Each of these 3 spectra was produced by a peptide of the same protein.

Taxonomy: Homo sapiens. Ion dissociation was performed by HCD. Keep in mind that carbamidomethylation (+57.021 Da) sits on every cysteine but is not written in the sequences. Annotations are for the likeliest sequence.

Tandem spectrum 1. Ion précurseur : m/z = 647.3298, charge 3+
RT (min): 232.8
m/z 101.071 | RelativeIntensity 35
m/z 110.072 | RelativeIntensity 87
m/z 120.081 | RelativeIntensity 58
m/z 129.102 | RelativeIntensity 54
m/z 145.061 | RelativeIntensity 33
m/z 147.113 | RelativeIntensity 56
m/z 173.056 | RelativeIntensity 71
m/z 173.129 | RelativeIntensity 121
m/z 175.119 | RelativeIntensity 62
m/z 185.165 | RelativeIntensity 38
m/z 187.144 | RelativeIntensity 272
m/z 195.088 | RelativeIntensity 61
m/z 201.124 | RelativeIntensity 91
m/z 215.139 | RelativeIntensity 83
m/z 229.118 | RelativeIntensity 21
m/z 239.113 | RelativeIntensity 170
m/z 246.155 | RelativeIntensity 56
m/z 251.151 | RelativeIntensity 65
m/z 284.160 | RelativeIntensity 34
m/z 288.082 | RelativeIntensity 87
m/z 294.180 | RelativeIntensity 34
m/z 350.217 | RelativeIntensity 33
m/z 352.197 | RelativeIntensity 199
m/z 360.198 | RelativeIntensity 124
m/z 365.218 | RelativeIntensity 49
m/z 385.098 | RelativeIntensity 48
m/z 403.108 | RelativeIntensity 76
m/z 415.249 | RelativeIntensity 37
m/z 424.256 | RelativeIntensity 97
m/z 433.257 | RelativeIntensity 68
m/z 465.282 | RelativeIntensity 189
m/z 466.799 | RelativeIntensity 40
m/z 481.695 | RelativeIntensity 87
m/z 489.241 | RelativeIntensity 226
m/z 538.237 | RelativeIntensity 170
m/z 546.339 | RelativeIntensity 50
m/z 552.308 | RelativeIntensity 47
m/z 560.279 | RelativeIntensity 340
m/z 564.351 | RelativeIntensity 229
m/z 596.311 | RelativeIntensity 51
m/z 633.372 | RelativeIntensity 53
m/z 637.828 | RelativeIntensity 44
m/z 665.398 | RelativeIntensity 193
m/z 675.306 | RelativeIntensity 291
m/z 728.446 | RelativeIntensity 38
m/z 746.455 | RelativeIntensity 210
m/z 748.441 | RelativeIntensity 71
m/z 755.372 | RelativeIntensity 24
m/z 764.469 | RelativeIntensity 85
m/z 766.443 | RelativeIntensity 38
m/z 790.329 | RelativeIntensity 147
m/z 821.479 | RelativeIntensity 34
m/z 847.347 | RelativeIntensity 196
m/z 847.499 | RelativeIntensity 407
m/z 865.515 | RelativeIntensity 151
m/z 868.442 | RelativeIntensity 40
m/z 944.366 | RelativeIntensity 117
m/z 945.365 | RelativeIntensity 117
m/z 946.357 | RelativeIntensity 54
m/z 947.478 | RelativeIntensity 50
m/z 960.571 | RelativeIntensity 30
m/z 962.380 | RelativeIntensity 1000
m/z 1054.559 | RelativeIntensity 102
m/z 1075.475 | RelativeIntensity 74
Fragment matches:
110.07,Imm-H
145.06,internal N(deam)G-CO
173.06,internal N(deam)G
173.13,internal VT-CO
175.12,y1
187.14,a2
201.12,internal VT
215.14,b2
229.12,internal IN(deam)
246.16,y2
251.15,internal IH
288.08,internal N(deam)GD
350.22,internal HIV
352.20,b3
360.20,y3
403.11,internal N(deam)GDD
424.26,b8-H2O^2+
433.26,b8^2+
465.28,b4
481.70,y9^2+
489.24,y4
538.24,y10^2+
546.34,b5-H2O
560.28,y5
564.35,b5
665.40,b6
675.31,y6
746.46,b7-H2O
764.47,b7
790.33,y7
847.35,y8
847.50,b8-H2O
865.52,b8
944.37,y9-H2O
945.37,y9-H2O 13C
962.38,y9
What it could be:
1. TIHIVTVTIN(deam)GDDAENAR (0.99)

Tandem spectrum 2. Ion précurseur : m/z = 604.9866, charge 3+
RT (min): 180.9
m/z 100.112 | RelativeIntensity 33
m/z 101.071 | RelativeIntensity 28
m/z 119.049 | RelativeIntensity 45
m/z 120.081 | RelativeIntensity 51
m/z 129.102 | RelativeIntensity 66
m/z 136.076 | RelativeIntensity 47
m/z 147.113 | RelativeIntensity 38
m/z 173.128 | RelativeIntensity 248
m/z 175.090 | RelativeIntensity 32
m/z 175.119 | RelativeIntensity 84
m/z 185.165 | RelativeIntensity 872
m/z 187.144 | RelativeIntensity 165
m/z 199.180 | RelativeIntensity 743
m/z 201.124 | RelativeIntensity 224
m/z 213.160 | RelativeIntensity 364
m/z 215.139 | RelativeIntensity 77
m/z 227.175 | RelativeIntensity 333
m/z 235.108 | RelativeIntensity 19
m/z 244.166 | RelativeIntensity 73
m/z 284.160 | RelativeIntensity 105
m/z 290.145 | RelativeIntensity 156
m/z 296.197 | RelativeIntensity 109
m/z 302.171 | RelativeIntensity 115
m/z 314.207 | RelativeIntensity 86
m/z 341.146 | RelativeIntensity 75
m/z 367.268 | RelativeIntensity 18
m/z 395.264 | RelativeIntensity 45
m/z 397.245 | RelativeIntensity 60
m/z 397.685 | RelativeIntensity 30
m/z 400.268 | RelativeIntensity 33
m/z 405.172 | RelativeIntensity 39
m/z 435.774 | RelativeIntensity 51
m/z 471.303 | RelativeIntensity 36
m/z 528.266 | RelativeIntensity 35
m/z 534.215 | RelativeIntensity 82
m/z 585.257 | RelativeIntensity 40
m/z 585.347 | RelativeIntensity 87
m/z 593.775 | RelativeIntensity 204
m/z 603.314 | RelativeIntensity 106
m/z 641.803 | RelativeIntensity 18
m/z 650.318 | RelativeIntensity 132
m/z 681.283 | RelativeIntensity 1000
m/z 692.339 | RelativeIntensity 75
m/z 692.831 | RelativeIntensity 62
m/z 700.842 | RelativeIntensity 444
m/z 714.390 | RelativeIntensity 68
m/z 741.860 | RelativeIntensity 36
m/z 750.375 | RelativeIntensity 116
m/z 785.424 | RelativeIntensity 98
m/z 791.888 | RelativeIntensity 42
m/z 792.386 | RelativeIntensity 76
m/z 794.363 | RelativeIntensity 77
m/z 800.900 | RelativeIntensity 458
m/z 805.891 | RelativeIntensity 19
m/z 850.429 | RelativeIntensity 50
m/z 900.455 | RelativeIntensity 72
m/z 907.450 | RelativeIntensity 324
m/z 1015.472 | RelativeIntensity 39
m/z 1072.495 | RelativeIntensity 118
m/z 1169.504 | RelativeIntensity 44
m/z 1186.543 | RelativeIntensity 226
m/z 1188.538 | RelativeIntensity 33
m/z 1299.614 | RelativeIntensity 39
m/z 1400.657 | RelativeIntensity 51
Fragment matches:
129.10,y1-H2O
147.11,y1
173.13,internal VT-CO
185.17,a2
187.14,internal TI-CO
201.12,internal VT
213.16,b2
215.14,internal TI
244.17,y2
284.16,internal TVT-H2O
296.20,b3-H2O
302.17,internal TVT
314.21,b3
395.26,b4-H2O
400.27,y3
471.30,y4
585.26,y11-NH3^2+
585.35,y5
593.78,y11^2+
641.80,y12-NH3^2+
650.32,y12^2+
700.84,y13^2+
714.39,y6
741.86,y14-NH3^2+
750.38,y14^2+
785.42,y7
791.89,y15-H2O^2+
792.39,y15-NH3^2+
800.90,y15^2+
850.43,y16^2+
900.46,y8
1015.47,y9
1072.50,y10
1186.54,y11
What it could be:
1. IVTVTINGDDAENARPK (0.99)

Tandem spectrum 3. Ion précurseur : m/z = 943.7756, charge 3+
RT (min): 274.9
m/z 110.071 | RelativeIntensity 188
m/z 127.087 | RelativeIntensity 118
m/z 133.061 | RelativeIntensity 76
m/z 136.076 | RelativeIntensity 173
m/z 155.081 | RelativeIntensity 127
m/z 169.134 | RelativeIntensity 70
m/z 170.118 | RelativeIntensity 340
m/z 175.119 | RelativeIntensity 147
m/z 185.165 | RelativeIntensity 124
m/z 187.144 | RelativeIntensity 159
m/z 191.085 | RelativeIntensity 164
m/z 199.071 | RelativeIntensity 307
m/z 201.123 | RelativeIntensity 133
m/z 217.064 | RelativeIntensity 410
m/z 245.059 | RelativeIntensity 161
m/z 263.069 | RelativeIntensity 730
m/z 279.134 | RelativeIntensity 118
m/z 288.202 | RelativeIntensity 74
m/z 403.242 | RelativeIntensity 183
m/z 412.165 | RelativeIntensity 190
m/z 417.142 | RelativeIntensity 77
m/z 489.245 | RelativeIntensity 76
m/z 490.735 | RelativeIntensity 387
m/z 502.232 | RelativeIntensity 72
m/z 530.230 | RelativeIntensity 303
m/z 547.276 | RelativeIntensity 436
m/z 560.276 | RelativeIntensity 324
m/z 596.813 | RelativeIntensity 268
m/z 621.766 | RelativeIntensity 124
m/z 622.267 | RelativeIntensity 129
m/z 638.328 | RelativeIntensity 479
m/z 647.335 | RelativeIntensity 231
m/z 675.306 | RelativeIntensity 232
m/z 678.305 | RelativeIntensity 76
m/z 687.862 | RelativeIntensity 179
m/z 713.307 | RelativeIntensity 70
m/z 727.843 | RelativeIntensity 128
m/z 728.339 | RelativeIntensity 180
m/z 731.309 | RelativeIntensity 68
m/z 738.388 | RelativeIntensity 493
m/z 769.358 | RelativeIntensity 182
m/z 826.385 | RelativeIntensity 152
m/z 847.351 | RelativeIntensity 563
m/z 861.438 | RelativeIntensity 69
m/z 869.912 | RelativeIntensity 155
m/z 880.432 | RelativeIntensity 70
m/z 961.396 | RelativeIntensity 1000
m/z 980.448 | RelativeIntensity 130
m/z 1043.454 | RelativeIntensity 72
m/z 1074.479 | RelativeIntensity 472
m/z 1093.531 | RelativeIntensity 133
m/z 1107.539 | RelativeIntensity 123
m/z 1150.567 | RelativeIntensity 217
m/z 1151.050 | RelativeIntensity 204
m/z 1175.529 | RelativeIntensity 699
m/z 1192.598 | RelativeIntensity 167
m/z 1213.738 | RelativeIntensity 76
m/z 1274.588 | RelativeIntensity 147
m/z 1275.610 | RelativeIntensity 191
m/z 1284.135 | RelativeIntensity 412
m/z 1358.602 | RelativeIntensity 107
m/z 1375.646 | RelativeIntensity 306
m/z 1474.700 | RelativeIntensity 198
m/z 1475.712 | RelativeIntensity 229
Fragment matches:
110.07,Imm-H
127.09,internal PG-CO
155.08,internal PG
175.12,y1
199.07,b2-CH4SO
201.12,internal LS
245.06,b2-H2O
263.07,b2
417.14,b4
489.25,y4
502.23,a5
530.23,b5
560.28,y5
621.77,b11^2+
622.27,b11^2+ 13C
675.31,y6
678.31,b12^2+
727.84,b13^2+
728.34,b13^2+ 13C
731.31,b7
769.36,b14-H2O^2+
847.35,y8
869.91,b16-NH3^2+
961.40,y9
1074.48,y10
1150.57,y21^2+
1175.53,y11
1274.59,y12
1275.61,y24-NH3^2+
1284.14,y24^2+
1358.60,y13-NH3
1375.65,y13
1474.70,y14
1475.71,y14 13C
What it could be:
1. M(ox)DPGLSNCTIHIVTVTINGDDAENAR (0.99)

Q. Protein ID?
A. ADP-sugar pyrophosphatase (NUDT5, Q9UKK9).

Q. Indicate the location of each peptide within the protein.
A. MDPGLSNCTIHIVTVTINGDDAENAR (132-157), TIHIVTVTINGDDAENAR (140-157), IVTVTINGDDAENARPK (143-159).

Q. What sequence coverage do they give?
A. covered=28; length=219 residues; coverage=13%